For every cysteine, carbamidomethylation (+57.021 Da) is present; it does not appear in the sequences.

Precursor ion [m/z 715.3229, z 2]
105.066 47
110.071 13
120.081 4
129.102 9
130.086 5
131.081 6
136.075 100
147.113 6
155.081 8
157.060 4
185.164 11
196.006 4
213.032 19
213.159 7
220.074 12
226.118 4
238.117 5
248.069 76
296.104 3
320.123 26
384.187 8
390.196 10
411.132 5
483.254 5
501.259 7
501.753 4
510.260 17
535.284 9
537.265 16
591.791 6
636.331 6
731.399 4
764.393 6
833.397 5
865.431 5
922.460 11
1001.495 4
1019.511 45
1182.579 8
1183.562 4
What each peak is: y1 +K 147.113, y4 +GGE 390.196, y5 +F 537.265, y6 +V 636.331, y7 +Q 764.393, y8 +T 865.431, y9 +G 922.460, y10 +P 1019.511, y10++ 510.260, y11 +Y 1182.579, y11++ 591.791, b2 +SC 248.069, b3 +Y 411.132, y1-H2O 129.102, y1-NH3 130.086, y10-H2O 1001.495, y10-H2O++ 501.259, a2 220.074, int PG 155.081, int PGTQ 384.187, int PGTQV 483.254, immonium F 120.081, immonium Y 136.075
Sequence: SCYPGTQVFGGEK
Conf.: 99%
Molecular formula: C62H92N16O21S
Explained intensity: 69%
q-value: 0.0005
Order not fixed by the main ion series: S1-C2, G10-E12

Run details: The proteins had been digested by trypsin. The instrument in this experiment was Q Exactive; ions were fragmented by HCD.